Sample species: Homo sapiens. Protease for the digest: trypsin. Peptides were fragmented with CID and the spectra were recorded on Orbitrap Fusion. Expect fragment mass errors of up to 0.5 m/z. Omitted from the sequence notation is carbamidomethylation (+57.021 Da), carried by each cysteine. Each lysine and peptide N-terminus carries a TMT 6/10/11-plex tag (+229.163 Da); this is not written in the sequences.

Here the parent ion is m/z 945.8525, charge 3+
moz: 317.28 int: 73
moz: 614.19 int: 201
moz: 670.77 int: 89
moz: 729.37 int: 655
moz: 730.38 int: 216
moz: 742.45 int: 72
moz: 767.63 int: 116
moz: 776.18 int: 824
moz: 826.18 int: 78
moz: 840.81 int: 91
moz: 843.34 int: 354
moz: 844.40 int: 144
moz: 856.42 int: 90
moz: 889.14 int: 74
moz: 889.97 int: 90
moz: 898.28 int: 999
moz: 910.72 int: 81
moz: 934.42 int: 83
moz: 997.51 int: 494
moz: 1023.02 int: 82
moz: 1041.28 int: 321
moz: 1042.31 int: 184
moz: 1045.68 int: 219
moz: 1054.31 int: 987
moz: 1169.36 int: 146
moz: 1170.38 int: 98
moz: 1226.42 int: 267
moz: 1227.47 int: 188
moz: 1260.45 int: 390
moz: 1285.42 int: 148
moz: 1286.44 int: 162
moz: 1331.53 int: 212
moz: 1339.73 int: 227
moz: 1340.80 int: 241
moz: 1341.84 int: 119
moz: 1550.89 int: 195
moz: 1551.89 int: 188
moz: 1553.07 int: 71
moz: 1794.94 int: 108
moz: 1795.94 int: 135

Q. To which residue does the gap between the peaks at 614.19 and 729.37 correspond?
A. A gap of 115.18 fits aspartate (D), residue mass 115.03.

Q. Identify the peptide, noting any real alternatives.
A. SPSLDNPTPFPNLGPSENPLKR
Posterior probability: 99%

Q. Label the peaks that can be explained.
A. b1 (317.28), b4 (614.19), y10++ (670.77), b5 (729.37), b5 isotope (730.38), y4 (742.45), y12++ (776.18), b6-NH3 (826.18), b6 (843.34), b6 isotope (844.40), y5 (856.42), y14++ (898.28), y16++ (997.51), b8 (1041.28), b8 isotope (1042.31), y17++ (1054.31), y8 (1169.36), y8 isotope (1170.38), y9 (1226.42), y9 isotope (1227.47), y21++ (1260.45), b10 (1285.42), b21++ (1331.53), y10 (1339.73), y12 (1550.89), y12 isotope (1551.89), y14 (1794.94), y14 isotope (1795.94)